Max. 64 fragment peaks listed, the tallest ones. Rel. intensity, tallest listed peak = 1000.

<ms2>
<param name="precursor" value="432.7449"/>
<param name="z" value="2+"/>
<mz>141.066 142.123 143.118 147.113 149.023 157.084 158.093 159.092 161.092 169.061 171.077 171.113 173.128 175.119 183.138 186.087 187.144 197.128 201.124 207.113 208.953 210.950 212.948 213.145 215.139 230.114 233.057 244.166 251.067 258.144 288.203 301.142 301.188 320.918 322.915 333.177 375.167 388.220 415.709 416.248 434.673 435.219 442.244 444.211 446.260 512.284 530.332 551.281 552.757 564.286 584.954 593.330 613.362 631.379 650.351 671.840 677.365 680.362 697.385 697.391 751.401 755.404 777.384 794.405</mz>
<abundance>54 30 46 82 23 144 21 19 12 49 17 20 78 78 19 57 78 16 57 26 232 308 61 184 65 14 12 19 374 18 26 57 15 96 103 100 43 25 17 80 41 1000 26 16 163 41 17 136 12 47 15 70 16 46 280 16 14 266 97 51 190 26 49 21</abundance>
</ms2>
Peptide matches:
1. LTVYSGPK, probability 99%
Modifications: none
Formula: C40H65N9O12
Calculated monoisotopic mass: 863.4753 Da
Matched intensity: 17%
Bond coverage: 7 of 7
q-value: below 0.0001
Source protein: Integrin alpha-8 (ITGA8, P53708)
Precursor neutral mass: 863.475 Da
Order taken from the database: none
Fragment annotation: 147.113 [y1], 244.166 [y2], 301.188 [y3], 388.220 [y4], 551.281 [y5], 650.351 [y6], 751.401 [y7], 215.139 [b2], 197.128 [b2-H2O], 187.144 [a2]

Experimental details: The sample was taken from Homo sapiens. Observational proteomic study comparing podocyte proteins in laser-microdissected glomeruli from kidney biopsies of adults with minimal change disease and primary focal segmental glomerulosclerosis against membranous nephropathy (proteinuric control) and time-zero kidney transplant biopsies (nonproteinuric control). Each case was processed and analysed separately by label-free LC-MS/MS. Sample conditions: material: kidney glomeruli (laser-microdissected, FFPE biopsy); clinical group: membranous nephropathy. Enzymatic digestion was performed using trypsin. For these measurements the instrument was Q Exactive.